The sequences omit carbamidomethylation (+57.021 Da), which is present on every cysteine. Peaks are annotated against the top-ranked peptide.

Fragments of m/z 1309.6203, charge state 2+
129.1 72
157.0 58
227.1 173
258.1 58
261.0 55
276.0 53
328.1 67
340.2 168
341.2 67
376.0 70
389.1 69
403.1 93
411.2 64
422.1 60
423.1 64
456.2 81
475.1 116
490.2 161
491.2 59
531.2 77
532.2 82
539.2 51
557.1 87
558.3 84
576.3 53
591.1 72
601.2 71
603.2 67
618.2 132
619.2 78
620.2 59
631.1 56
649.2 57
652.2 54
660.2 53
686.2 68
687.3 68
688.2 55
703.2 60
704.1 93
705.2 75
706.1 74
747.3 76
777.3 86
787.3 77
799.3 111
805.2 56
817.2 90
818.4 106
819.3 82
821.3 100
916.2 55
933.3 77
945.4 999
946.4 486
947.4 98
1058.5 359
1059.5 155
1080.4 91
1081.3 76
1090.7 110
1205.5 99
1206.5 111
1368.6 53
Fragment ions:
m/z 157.0: b2
m/z 258.1: y2-H2O
m/z 276.0: y2
m/z 389.1: y3
m/z 403.1: b4
m/z 490.2: y4
m/z 491.2: y4 isotope
m/z 532.2: b5
m/z 591.1: a6
m/z 601.2: b6-H2O
m/z 618.2: y5
m/z 619.2: b6
m/z 747.3: y6
m/z 777.3: a8
m/z 787.3: b8-H2O
m/z 805.2: b8
m/z 916.2: b9-NH3
m/z 933.3: b9
m/z 945.4: y8
m/z 946.4: y8 isotope
m/z 1058.5: y9
m/z 1059.5: y9 isotope
m/z 1080.4: b10
m/z 1081.3: b10 isotope
m/z 1205.5: y10
m/z 1368.6: y11
Leading candidate: GVMDESGEQFVAYFLPTEQTLEK (prob. 99%)
Formula: C117H176N26O40S
Calculated monoisotopic mass: 2617.2258 Da
Cleavages seen: 16 of 22
From protein: RNA polymerase II-associated factor 1 homolog (atms, Q9VN55)
Location: 248-270
Organism: Drosophila melanogaster

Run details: Species listed for the study: Drosophila melanogaster and Homo sapiens. Nuclear extracts, anti-FLAG agarose immunoprecipitation, S-Trap digestion with trypsin; nanoLC-MS/MS on C18 PepMap column, Orbitrap Fusion, positive mode top-speed DDA with ion-trap CID MS/MS, label free. Digestion was done with trypsin. The instrument used was Orbitrap Fusion. Fragment m/z values are accurate only to about 0.5.